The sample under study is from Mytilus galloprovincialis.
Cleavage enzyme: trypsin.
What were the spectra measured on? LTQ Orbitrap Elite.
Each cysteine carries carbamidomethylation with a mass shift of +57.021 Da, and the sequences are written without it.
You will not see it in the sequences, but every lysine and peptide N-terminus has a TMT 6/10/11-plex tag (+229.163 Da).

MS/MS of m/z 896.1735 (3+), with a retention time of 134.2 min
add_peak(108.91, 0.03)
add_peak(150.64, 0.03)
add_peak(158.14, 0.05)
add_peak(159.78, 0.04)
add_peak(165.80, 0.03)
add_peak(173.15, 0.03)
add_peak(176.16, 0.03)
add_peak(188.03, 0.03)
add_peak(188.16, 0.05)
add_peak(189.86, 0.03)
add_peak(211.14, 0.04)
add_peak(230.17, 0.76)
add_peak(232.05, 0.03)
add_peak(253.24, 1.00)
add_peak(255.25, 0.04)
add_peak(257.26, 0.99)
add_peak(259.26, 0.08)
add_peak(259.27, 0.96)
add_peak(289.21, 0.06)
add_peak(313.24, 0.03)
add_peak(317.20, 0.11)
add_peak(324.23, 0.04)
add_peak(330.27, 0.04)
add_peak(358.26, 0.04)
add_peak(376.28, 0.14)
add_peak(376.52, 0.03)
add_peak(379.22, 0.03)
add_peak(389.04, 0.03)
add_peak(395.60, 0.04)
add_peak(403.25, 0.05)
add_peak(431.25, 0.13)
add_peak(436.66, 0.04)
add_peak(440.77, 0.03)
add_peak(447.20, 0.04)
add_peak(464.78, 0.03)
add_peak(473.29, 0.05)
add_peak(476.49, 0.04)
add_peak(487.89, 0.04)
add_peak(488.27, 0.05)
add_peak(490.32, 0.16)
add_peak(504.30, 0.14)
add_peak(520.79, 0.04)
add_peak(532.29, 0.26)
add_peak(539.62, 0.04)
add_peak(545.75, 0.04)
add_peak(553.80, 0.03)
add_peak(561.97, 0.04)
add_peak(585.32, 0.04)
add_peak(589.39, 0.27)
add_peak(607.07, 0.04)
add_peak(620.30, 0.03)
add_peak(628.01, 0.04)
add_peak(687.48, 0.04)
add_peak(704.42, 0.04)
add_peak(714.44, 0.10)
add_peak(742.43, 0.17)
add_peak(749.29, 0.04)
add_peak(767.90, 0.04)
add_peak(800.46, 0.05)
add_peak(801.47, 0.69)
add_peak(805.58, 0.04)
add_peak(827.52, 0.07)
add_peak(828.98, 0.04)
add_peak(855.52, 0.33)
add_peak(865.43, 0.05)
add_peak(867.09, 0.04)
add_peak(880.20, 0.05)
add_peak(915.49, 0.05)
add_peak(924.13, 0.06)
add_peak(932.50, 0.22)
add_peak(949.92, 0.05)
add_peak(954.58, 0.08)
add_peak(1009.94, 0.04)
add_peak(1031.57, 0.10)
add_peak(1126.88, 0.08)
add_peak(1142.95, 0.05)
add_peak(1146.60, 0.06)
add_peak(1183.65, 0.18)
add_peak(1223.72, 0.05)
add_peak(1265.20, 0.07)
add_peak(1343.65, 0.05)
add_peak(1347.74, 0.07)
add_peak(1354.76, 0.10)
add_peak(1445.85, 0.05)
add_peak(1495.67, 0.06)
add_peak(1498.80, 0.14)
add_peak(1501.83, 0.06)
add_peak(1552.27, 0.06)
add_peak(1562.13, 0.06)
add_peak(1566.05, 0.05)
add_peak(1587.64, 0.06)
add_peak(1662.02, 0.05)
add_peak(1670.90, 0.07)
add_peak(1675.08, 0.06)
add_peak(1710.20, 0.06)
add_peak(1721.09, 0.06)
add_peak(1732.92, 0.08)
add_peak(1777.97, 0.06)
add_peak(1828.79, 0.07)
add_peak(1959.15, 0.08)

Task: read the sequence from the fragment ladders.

In neutral form, the 3+ precursor at m/z 896.1735 has a mass of 2685.499 Da.

y series, read from the C-terminus, starting from water plus a proton (19.018):
y1 376.28: +357.26 = K(+229.16)
y2 490.32: +114.04 = N
y3 589.39: +99.07 = V
y4 704.42: +115.03 = D
y5 801.47: +97.05 = P
y6 932.50: +131.03 = M
y7 1031.57: +99.07 = V
y8 1146.60: +115.03 = D
y ion 1732.92: +586.32 = an unassigned stretch
Last y ion to whole peptide (MH+): 953.59 = an unassigned stretch

b series, read from the N-terminus, starting from a proton (1.007):
b1 317.20: +316.19 = S with the terminal +229.16
b2 431.25: +114.05 = N
b3 532.29: +101.04 = T
b5 742.43: +210.14 = perhaps L/I + P (order unknown)
b6 855.52: +113.09 = L/I
b7 954.58: +99.06 = V
b9 1183.65: +229.07 = perhaps D + N (order unknown)

From b 1183.65, y 1146.60 and the neutral mass: 357.26 = K(+229.16)

From these steps alone: SNT[210.14 Da]LV[229.07 Da]KDVMPDVNK. L stands for leucine or isoleucine, which have the same mass.

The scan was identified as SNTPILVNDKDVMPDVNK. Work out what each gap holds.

PI accounts for the 210.14 gap (calc. 210.137).
ND accounts for the 229.07 gap (calc. 229.070).
Total: 2685.498 Da calculated, 2685.499 Da from the precursor.

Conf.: 0.99
Peaks accounted for: 230.17: whole tag, 289.21: a1, 317.20: b1, 324.23: int PIL, 376.28: y1, 403.25: a2, 431.25: b2, 473.29: y2-NH3, 490.32: y2, 504.30: a3, 532.29: b3, 589.39: y3, 704.42: y4, 714.44: a5, 742.43: b5, 801.47: y5, 827.52: a6, 855.52: b6, 915.49: y6-NH3, 932.50: y6, 954.58: b7, 1031.57: y7, 1146.60: y8, 1183.65: b9, 1732.92: y11